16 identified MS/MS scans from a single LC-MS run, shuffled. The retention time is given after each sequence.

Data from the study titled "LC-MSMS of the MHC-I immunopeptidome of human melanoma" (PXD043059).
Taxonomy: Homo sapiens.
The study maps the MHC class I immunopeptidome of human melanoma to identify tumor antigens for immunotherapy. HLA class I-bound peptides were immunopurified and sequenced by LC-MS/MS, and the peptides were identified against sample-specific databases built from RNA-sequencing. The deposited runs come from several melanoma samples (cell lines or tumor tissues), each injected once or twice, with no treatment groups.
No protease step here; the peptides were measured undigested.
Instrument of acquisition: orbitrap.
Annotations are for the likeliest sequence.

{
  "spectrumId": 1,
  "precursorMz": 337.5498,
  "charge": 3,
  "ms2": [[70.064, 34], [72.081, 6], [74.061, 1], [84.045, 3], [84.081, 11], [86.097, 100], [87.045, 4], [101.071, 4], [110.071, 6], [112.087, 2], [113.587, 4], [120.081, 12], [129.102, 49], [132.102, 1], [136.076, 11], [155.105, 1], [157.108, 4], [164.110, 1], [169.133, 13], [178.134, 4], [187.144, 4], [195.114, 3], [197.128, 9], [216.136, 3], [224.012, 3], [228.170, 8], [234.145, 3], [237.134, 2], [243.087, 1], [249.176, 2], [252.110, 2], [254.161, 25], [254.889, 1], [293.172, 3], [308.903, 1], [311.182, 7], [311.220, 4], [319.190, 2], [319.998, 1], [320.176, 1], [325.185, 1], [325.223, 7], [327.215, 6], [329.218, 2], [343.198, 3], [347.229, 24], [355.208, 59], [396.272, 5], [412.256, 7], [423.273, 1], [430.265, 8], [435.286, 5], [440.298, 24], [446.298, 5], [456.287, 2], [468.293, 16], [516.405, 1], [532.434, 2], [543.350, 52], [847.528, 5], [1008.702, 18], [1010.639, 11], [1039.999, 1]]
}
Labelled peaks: immonium P 70.064 | immonium V 72.081 | immonium T 74.061 | immonium K-NH3 84.081 | immonium L/I 86.097 | immonium R-NH3 112.087 | y1 132.102 | internal PV-CO 169.133 | internal PV 197.128 | internal KS 216.136 | internal VK 228.170 | b2-NH3 237.134 | b2 254.161 | internal PVK 325.223 | a3 327.215 | y3-H2O 329.218 | y3 347.229 | b3 355.208 | internal PVKS 412.256 | a4 440.298 | y4 446.298 | b4 468.293 | y5 543.350 | parent 1010.639
Putative IDs: {"RPTLPVKSL": "99%"}
Eluted at 56.6 min

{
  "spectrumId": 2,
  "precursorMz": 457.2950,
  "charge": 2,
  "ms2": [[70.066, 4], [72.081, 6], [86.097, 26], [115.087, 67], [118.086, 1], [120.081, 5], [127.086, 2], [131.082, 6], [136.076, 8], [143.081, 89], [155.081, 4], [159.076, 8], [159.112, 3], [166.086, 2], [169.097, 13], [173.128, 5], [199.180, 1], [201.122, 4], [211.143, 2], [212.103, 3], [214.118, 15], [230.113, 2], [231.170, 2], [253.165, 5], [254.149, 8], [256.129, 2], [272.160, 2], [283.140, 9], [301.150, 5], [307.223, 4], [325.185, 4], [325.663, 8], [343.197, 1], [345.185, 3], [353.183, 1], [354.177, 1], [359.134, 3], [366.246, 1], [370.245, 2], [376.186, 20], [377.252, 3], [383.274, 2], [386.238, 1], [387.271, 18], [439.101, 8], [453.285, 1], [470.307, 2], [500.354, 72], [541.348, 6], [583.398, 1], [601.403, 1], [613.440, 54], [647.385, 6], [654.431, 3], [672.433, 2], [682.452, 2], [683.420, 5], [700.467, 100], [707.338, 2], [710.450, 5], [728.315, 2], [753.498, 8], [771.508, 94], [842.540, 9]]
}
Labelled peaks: immonium V 72.081 | immonium L/I 86.097 | a2 115.087 | y1 118.086 | internal AS-CO 131.082 | b2 143.081 | internal AS 159.076 | internal SL-CO 173.128 | internal SL 201.122 | internal AAS-H2O 212.103 | b3 214.118 | internal AAS 230.113 | y2 231.170 | internal ASL-H2O 254.149 | internal ASL 272.160 | b4-H2O 283.140 | b4 301.150 | y5(2+) 307.223 | internal AASL 343.197 | y3-NH3 370.245 | y7-H2O(2+) 377.252 | internal LIR 383.274 | y3 387.271 | internal SLIR 470.307 | y4 500.354 | y5 613.440 | b7 683.420 | y6 700.467 | y7-H2O 753.498 | y7 771.508 | y8 842.540
Putative IDs: {"AAASLIRLV": "99%"}
Eluted at 84.0 min

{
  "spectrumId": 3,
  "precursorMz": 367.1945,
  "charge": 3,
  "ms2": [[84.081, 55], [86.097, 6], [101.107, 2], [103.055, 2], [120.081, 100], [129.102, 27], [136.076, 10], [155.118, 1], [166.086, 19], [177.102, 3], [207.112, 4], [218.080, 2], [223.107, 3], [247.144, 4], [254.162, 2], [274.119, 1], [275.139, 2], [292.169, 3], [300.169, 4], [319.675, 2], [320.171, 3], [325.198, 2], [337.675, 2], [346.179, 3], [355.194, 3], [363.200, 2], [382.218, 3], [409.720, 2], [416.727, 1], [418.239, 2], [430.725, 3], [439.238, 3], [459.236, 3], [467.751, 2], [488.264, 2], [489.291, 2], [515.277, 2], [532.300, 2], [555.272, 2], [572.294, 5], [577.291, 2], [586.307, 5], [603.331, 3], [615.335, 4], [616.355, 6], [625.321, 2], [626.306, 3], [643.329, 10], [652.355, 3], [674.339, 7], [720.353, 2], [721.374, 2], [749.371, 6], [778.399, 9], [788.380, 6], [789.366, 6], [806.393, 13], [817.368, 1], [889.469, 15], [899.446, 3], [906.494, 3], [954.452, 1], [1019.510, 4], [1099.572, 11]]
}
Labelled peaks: immonium K-NH3 84.081 | a1 101.107 | immonium F 120.081 | immonium Y 136.076 | y1 166.086 | y2 223.107 | b2-NH3 275.139 | b2 292.169 | b5-NH3(2+) 300.169 | internal APR 325.198 | b3-NH3 346.179 | b3 363.200 | b6(2+) 382.218 | b7-NH3(2+) 430.725 | b7(2+) 439.238 | b8-NH3(2+) 459.236 | b8(2+) 467.751 | internal YAPR 488.264 | internal PRFNG 572.294 | b5 616.355 | y6-NH3 720.353 | y8-NH3 954.452 | parent 1099.572
Putative IDs: {"KYAPRFNGF": "99%"}
Eluted at 57.0 min

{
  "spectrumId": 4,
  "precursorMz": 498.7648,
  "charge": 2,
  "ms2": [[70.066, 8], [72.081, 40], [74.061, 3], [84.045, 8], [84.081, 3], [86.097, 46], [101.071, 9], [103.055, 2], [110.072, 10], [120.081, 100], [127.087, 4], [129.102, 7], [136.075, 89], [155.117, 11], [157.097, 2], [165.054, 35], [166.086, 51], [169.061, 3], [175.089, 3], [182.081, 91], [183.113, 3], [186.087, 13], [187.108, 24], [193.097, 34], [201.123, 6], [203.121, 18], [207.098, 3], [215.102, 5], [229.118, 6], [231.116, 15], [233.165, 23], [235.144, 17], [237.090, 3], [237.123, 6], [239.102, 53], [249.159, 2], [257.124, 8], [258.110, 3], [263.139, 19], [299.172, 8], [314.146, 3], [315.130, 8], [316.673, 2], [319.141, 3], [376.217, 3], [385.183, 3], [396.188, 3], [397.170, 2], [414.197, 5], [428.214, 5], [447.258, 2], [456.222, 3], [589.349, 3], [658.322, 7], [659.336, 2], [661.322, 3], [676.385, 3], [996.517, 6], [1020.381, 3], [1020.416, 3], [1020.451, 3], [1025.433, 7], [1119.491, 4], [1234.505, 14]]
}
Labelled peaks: immonium V 72.081 | immonium Q-NH3 84.045 | immonium L/I 86.097 | immonium Q 101.071 | immonium F 120.081 | immonium Y 136.075 | y1 166.086 | internal GQ 186.087 | a2 235.144 | y2 237.123 | internal QQ 257.124 | b2 263.139 | internal GQQ 314.146 | b3 376.217 | internal AGQQ 385.183 | b4 447.258 | parent 996.517
Putative IDs: {"VYIAGQQAF": "85%", "other": "15%"}
Apparently also in the isolation window: FIDVDDERWHY/3 at m/z 498.89, with y1 182.081 | y2 319.141 | y4 661.322 | y7 1020.416 | y8 1119.491 | y9 1234.505
Eluted at 74.5 min

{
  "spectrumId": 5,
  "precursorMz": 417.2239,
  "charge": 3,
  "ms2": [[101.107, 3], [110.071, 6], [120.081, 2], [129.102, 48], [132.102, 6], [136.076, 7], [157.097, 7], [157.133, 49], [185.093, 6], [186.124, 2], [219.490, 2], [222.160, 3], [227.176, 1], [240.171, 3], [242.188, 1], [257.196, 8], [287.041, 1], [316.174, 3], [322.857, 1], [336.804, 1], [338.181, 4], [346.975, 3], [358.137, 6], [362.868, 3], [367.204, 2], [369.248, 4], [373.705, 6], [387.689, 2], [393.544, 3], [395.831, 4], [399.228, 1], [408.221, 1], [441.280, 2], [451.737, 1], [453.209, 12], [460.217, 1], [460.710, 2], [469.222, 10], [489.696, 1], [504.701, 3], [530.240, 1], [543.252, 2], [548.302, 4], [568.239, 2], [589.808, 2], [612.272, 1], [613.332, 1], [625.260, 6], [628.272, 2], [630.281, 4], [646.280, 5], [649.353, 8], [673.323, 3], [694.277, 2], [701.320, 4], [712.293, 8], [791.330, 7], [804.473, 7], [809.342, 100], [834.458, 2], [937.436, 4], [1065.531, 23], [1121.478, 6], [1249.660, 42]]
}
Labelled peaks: immonium K 101.107 | immonium Y 136.076 | internal PS-CO 157.097 | a2 157.133 | internal PS 185.093 | internal IK 242.188 | internal KK 257.196 | y2 338.181 | y10(3+) 393.544 | b8(2+) 399.228 | internal KKPS 441.280 | y3 453.209 | y8-H2O(2+) 460.217 | y8-NH3(2+) 460.710 | y8(2+) 469.222 | y4 568.239 | y10(2+) 589.808 | y5 625.260 | internal PSGDDR 628.272 | y6-H2O 694.277 | y6 712.293 | y7-H2O 791.330 | y7 809.342 | y8 937.436 | y9 1065.531 | parent 1249.660
Putative IDs: {"AIKKPSGDDRY": "99%"}
Eluted at 25.3 min

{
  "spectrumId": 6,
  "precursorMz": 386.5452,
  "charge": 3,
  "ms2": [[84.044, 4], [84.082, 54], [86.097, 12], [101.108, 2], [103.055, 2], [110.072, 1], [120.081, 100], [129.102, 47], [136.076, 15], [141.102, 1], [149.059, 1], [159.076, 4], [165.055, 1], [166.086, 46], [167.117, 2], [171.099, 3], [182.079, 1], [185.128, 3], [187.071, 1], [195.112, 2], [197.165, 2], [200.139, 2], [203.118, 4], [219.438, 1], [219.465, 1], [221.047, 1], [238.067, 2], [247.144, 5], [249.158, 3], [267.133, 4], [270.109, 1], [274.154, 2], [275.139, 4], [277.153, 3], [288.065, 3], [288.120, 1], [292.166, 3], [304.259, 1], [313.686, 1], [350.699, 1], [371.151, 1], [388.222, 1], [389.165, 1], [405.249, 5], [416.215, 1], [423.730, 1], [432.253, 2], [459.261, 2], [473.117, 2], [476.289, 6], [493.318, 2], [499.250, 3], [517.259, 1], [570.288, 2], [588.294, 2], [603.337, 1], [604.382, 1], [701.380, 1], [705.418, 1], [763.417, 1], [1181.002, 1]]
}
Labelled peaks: immonium E-H2O 84.044 | immonium K-NH3 84.082 | immonium L/I 86.097 | a1 101.108 | immonium F 120.081 | immonium Y 136.076 | internal TG 159.076 | y1 166.086 | internal LA 185.128 | internal GE 187.071 | internal AK 200.139 | internal YL-CO 249.158 | y2 267.133 | internal TGE-H2O 270.109 | b2-H2O 274.154 | b2-NH3 275.139 | internal YL 277.153 | internal TGE 288.120 | b2 292.166 | b3-NH3 388.222 | internal TGET 389.165 | b3 405.249 | internal KTGE 416.215 | b4-NH3 459.261 | b4 476.289 | b5 604.382
Putative IDs: {"KYLAKTGETF": "99%"}
Eluted at 43.5 min

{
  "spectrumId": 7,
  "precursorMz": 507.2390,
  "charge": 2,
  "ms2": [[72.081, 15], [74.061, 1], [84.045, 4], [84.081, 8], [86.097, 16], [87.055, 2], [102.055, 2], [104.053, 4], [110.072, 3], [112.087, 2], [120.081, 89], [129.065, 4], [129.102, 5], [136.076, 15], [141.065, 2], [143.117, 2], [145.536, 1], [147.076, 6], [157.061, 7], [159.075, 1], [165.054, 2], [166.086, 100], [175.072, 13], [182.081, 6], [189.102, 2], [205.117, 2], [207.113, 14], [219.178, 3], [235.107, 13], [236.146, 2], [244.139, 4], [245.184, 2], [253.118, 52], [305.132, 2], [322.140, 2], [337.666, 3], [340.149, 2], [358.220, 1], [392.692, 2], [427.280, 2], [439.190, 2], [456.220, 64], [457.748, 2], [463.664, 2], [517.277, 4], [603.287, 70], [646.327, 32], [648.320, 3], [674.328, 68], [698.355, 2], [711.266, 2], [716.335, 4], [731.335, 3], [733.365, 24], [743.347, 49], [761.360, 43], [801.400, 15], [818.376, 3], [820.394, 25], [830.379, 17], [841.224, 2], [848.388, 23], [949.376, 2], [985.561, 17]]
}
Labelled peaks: immonium R-NH3 112.087 | immonium F 120.081 | internal AS-H2O 141.065 | internal SS-CO 147.076 | internal SS-H2O 157.061 | internal AS 159.075 | y1 166.086 | internal SS 175.072 | y2-H2O 235.107 | b2 244.139 | y2 253.118 | y3-H2O 322.140 | b6(2+) 337.666 | y3 340.149 | b4-NH3 439.190 | b4 456.220 | b5 603.287 | a6 646.327 | b6 674.328 | a7 733.365 | b7-H2O 743.347 | b7 761.360 | a8 820.394 | b8-H2O 830.379 | b8 848.388
Putative IDs: {"RSPDFASSF": "99%"}
Eluted at 64.1 min

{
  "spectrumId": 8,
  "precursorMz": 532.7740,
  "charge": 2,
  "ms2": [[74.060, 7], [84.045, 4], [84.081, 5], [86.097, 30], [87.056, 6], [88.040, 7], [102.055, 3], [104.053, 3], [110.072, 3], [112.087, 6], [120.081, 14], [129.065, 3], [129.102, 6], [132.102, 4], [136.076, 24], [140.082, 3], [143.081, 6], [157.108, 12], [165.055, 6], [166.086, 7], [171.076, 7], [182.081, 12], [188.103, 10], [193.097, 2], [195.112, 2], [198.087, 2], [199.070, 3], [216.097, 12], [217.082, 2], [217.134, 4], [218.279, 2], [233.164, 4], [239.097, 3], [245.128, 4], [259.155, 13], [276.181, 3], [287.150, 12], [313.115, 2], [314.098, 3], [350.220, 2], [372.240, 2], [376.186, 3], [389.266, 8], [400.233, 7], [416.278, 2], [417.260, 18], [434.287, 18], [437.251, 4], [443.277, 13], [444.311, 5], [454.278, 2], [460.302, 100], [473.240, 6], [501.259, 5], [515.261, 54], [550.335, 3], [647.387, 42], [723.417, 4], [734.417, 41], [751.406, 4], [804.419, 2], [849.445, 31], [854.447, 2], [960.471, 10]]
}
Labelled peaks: immonium T 74.060 | immonium L/I 86.097 | a1 87.056 | immonium D 88.040 | immonium R-NH3 112.087 | immonium Y 136.076 | a2 188.103 | b2-H2O 198.087 | b2-NH3 199.070 | b2 216.097 | b3-H2O 313.115 | b3-NH3 314.098 | y3 437.251 | internal SPLR 454.278 | y4 550.335 | y5 647.387 | y6 734.417 | y7 849.445
Putative IDs: {"NTDSPLRYV": "99%"}
Eluted at 67.1 min

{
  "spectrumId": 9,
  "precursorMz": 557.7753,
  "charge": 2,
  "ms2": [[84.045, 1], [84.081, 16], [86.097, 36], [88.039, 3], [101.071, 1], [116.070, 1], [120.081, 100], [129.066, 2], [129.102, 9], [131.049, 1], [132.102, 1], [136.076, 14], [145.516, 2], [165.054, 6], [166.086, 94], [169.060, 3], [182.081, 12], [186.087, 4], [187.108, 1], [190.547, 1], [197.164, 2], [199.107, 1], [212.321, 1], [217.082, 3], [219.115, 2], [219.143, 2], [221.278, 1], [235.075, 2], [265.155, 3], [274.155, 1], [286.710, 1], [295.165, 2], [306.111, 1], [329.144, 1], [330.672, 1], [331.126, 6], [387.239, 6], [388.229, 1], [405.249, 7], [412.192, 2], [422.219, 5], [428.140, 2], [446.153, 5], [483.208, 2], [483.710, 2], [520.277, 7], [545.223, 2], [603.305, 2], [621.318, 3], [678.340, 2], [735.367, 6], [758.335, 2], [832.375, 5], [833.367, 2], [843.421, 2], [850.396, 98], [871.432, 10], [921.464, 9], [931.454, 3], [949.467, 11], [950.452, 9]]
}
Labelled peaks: immonium K-NH3 84.081 | immonium L/I 86.097 | immonium D 88.039 | immonium F 120.081 | immonium Y 136.076 | y1 166.086 | internal DT 217.082 | y2 265.155 | b2-H2O 274.155 | internal GGDV 329.144 | b6-H2O(2+) 330.672 | internal DTGG 331.126 | b3-H2O 387.239 | b3-NH3 388.229 | b3 405.249 | b4 520.277 | b5-H2O 603.305 | b5 621.318 | b6 678.340 | b7 735.367 | b8-H2O 832.375 | b8-NH3 833.367 | b8 850.396 | a9 921.464 | b9-H2O 931.454 | b9 949.467
Putative IDs: {"KYLDTGGDVF": "99%"}
Eluted at 69.2 min

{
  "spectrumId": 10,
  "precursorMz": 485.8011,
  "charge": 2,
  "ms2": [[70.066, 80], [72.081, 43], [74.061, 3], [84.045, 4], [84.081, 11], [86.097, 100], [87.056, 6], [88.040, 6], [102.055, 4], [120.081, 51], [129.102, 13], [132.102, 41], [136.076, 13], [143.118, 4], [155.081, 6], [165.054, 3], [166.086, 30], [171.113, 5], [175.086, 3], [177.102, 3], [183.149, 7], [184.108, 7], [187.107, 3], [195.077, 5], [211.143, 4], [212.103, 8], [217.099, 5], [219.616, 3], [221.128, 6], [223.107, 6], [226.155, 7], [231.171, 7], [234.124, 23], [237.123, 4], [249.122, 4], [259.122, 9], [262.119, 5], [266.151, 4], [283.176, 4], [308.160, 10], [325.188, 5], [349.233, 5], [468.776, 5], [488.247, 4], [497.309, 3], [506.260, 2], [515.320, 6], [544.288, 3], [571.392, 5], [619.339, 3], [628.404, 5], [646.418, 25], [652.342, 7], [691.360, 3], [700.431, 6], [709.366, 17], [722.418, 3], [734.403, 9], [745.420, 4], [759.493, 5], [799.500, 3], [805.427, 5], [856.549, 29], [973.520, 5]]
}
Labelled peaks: immonium P 70.066 | immonium V 72.081 | immonium K-NH3 84.081 | immonium L/I 86.097 | a1 87.056 | y1 132.102 | internal PL-CO 183.149 | a2 184.108 | internal SV 187.107 | b2-NH3 195.077 | internal PL 211.143 | b2 212.103 | y2 231.171 | b3-NH3 308.160 | b3 325.188 | y6-H2O 628.404 | y6 646.418 | b7-H2O 722.418 | y7 759.493 | y8 856.549
Putative IDs: {"NPLSKLSVL": "99%"}
Eluted at 82.5 min

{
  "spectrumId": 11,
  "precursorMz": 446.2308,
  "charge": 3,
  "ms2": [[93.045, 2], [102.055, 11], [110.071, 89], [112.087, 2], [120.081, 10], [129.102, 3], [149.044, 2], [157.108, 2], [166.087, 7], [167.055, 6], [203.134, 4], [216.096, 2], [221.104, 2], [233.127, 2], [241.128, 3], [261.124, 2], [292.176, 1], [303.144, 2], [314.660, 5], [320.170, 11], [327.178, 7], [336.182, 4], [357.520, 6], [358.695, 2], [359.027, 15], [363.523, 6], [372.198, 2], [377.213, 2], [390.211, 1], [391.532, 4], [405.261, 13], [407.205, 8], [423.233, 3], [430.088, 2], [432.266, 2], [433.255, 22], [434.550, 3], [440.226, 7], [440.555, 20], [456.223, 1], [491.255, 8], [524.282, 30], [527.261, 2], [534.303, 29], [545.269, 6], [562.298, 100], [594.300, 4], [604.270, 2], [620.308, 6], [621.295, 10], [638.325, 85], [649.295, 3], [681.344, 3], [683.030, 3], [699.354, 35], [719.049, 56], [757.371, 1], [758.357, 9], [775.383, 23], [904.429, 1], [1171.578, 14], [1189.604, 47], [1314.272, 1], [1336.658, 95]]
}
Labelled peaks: immonium E 102.055 | immonium H 110.071 | immonium R-NH3 112.087 | immonium F 120.081 | y1 166.087 | internal NT 216.096 | a2 292.176 | b2-NH3 303.144 | b2 320.170 | internal NTR 372.198 | a3 405.261 | b6(2+) 407.205 | y3 423.233 | b3 433.255 | parent-H2O(3+) 440.226 | parent-NH3(3+) 440.555 | y4 524.282 | b8-NH3(2+) 527.261 | a4 534.303 | b4-NH3 545.269 | b4 562.298 | y5-H2O 620.308 | y5-NH3 621.295 | y5 638.325 | b5-H2O 681.344 | b5 699.354 | y6-H2O 757.371 | y6-NH3 758.357 | y6 775.383 | y7 904.429 | b9 1171.578
Putative IDs: {"RYIEHNTRTF": "99%"}
Eluted at 32.8 min

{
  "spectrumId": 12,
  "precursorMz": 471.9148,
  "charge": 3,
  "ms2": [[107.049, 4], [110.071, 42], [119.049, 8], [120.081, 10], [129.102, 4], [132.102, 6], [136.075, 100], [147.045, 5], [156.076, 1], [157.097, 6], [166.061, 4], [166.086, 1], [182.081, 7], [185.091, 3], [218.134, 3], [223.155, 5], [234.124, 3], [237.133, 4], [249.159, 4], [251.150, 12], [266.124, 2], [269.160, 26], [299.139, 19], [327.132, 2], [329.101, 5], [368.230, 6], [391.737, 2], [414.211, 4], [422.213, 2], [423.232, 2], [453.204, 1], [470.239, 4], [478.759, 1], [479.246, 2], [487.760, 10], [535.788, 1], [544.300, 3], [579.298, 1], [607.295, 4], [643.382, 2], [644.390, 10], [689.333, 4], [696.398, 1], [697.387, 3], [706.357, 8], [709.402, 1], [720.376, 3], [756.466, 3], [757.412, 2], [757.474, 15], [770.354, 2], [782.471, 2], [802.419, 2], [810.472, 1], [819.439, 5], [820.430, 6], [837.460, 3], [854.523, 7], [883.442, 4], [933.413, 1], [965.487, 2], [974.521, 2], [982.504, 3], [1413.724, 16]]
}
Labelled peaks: immonium H 110.071 | y1 132.102 | immonium Y 136.075 | internal VH 237.133 | y2-H2O 251.150 | internal HQ 266.124 | y2 269.160 | a2 299.139 | b2 327.132 | y3 368.230 | internal YLH 414.211 | b3-H2O 422.213 | y8-NH3(2+) 479.246 | y8(2+) 487.760 | y9-NH3(2+) 535.788 | y9(2+) 544.300 | y6 709.402 | y7-NH3 820.430 | y7 837.460 | b7 933.413 | y8 974.521 | parent 1413.724
Putative IDs: {"YYLHQNNIVHL": "99%"}
Eluted at 67.0 min

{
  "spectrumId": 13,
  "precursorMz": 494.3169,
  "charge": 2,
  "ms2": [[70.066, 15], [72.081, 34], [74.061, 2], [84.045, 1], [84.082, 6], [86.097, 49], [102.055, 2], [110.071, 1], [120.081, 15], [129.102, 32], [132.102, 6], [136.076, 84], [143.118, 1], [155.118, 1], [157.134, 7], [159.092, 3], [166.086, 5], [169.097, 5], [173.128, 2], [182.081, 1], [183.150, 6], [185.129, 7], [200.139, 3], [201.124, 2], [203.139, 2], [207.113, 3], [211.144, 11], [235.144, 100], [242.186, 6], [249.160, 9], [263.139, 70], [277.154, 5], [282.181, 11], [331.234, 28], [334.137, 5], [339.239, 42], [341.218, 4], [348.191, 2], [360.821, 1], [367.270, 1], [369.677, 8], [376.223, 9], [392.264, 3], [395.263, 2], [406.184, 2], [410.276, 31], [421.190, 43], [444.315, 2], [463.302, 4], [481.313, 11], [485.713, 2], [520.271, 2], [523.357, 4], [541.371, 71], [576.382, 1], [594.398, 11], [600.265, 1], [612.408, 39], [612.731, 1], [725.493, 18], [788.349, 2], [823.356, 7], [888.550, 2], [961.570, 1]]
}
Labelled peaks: immonium P 70.066 | immonium V 72.081 | immonium K-NH3 84.082 | immonium L/I 86.097 | y1 132.102 | immonium Y 136.076 | internal AP 169.097 | internal PL-CO 183.150 | y2-H2O 185.129 | internal KA 200.139 | y2 203.139 | internal PL 211.144 | a2 235.144 | internal LK 242.186 | internal YI-CO 249.160 | b2 263.139 | internal YI 277.154 | internal IAP 282.181 | y3 331.234 | internal PLK 339.239 | internal YIA 348.191 | b3 376.223 | internal IAPL 395.263 | internal APLK 410.276 | y4 444.315 | y5 541.371 | y6 612.408 | y7 725.493 | y8 888.550
Putative IDs: {"VYIAPLKAL": "99%"}
Eluted at 85.8 min

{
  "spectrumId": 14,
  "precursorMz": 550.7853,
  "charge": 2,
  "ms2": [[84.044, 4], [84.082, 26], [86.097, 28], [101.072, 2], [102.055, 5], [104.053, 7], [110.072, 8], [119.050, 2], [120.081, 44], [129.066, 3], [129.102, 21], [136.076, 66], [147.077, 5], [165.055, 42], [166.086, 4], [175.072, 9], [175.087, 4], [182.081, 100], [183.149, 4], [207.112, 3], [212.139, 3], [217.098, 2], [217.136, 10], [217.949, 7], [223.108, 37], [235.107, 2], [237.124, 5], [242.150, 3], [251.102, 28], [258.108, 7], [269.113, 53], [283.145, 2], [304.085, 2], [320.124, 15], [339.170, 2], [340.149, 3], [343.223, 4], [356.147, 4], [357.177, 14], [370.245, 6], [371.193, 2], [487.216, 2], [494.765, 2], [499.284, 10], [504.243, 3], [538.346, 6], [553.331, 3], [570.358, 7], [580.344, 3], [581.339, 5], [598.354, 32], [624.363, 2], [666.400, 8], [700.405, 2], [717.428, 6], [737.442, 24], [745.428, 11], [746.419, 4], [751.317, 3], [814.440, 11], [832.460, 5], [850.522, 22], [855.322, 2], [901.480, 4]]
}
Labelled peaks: immonium E-H2O 84.044 | immonium K-NH3 84.082 | immonium L/I 86.097 | immonium Q 101.072 | immonium E 102.055 | immonium F 120.081 | immonium Y 136.076 | internal SS-CO 147.077 | internal SS 175.072 | y1 182.081 | internal FS-CO 207.112 | internal FS-H2O 217.098 | internal FS 235.107 | internal IQ 242.150 | y2-H2O 251.102 | internal QE 258.108 | y2 269.113 | y3 356.147 | internal QEV 357.177 | b3 370.245 | internal IQE 371.193 | b4 499.284 | internal QEVF 504.243 | a5 570.358 | b5-H2O 580.344 | b5-NH3 581.339 | b5 598.354 | a6 717.428 | b6 745.428 | b7-H2O 814.440 | b7 832.460 | b8-H2O 901.480
Putative IDs: {"KIQEVFSSY": "99%"}
Eluted at 64.9 min

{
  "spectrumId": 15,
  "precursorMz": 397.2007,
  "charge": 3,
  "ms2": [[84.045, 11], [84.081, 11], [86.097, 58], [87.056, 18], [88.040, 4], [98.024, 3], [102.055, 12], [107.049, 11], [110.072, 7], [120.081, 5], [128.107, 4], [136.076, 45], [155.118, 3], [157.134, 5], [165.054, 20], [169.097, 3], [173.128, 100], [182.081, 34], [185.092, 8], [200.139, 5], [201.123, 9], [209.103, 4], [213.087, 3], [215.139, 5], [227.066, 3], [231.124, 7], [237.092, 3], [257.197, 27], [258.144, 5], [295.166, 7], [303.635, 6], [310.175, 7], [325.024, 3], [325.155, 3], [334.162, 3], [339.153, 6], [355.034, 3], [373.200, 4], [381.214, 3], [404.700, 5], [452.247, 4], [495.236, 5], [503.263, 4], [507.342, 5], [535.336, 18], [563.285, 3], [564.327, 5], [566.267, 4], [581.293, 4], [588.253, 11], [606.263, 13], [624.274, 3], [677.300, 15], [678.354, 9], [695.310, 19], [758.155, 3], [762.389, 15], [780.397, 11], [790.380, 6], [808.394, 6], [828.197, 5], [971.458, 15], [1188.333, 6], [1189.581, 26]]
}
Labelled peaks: immonium E-H2O 84.045 | immonium K-NH3 84.081 | immonium L/I 86.097 | immonium N 87.056 | immonium D 88.040 | immonium E 102.055 | immonium H 110.072 | immonium Y 136.076 | a2 173.128 | y1 182.081 | b2 201.123 | internal HA 209.103 | y2 295.166 | y6(2+) 373.200 | y8(2+) 495.236 | y4 503.263 | y8-H2O 971.458 | parent 1189.581
Putative IDs: {"SLEDNKHALY": "99%"}
Eluted at 44.6 min

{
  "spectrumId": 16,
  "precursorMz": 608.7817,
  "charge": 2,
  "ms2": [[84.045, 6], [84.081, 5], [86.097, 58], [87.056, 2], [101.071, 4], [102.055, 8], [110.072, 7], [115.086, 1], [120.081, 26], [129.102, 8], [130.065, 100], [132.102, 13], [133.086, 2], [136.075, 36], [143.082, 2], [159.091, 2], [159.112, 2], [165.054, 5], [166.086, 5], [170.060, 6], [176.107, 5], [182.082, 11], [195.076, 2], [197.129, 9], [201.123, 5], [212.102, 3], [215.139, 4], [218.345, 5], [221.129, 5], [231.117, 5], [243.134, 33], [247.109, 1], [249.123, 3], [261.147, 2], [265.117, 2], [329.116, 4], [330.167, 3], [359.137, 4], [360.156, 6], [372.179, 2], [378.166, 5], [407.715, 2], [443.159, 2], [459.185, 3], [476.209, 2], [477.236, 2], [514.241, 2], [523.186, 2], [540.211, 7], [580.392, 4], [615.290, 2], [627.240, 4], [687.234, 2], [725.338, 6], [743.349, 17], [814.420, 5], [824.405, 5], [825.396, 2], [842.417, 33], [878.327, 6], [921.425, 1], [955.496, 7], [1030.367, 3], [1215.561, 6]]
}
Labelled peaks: immonium E-H2O 84.045 | immonium L/I 86.097 | immonium N 87.056 | immonium E 102.055 | immonium F 120.081 | immonium Y 136.075 | y1 182.082 | a2 221.129 | b2 249.123 | y2-CH4SO 265.117 | y2 329.116 | internal TEV 330.167 | internal PNM(ox) 359.137 | b3-H2O 360.156 | b3 378.166 | y3 443.159 | b4 477.236 | y4-NH3 523.186 | y4 540.211 | y5 627.240
Putative IDs: {"FTEVLSPNM(ox)Y": "99%"}
Eluted at 77.5 min